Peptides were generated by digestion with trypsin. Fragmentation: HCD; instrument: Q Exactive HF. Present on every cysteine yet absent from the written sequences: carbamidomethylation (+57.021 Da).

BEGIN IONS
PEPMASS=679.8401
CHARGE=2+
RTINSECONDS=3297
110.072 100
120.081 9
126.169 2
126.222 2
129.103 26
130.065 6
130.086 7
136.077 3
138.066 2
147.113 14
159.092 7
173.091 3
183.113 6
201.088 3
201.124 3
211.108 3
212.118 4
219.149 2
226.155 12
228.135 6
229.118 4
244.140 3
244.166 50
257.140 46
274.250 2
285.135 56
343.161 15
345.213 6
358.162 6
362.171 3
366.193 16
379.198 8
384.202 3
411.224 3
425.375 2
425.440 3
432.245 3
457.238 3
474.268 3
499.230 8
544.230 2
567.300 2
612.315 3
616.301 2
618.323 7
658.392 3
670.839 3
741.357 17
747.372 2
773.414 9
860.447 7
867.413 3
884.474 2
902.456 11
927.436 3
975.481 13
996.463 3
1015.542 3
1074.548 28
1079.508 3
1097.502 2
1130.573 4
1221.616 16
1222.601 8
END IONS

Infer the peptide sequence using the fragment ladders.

The precursor m/z of 679.8401 at charge 2+ translates to a neutral mass of 1357.666 Da.

y ladder from the C-terminus, baseline water + proton = 19.018:
y1 147.113: +128.095 = K
y2 244.166: +97.053 = P
y3 345.213: +101.047 = T
y4 432.245: +87.032 = S
y5 618.323: +186.078 = W
y6 747.372: +129.049 = E
y7 860.447: +113.075 = L/I
y8 975.481: +115.034 = D
y9 1074.548: +99.067 = V
y10 1221.616: +147.068 = F
From: last y ion; to: whole peptide (MH+); difference: 137.06 = H

b series, read from the N-terminus, beginning at a proton (1.007):
b2 285.135: +284.128 = a gap, perhaps F + H
b3 384.202: +99.067 = V
b4 499.230: +115.028 = D
b5 612.315: +113.085 = L/I
b6 741.357: +129.042 = E
b7 927.436: +186.079 = W

The peptide comes out as HFVDLEWSTPK, calculated mass 1357.667 Da. Caveat: nothing in these steps tells L from I.

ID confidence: very high
Peaks accounted for: 110.07 immonium H | 120.08 immonium F | 129.10 y1-H2O+ | 130.09 y1-NH3+ | 147.11 y1+ | 159.09 immonium W | 201.12 DL-CO internal | 226.16 y2-H2O+ | 229.12 DL internal | 244.17 y2+ | 257.14 a2+ | 285.14 b2+ | 345.21 y3+ | 358.16 DLE internal | 362.17 FVD internal | 366.19 b3-H2O+ | 384.20 b3+ | 432.25 y4+ | 499.23 b4+ | 612.32 b5+ | 618.32 y5+ | 670.84 parent-H2O++ | 741.36 b6+ | 747.37 y6+ | 860.45 y7+ | 927.44 b7+ | 975.48 y8+ | 996.46 b8-H2O+ | 1074.55 y9+ | 1097.50 b9-H2O+ | 1221.62 y10+
Likely also present: LNDLEDALQQAK, 2+, precursor 679.35. Ions: 228.14 b2+ | 343.16 b3+ | 474.27 y4+ | 658.39 y6+ | 773.41 y7+ | 902.46 y8+ | 1015.54 y9+ | 1130.57 y10+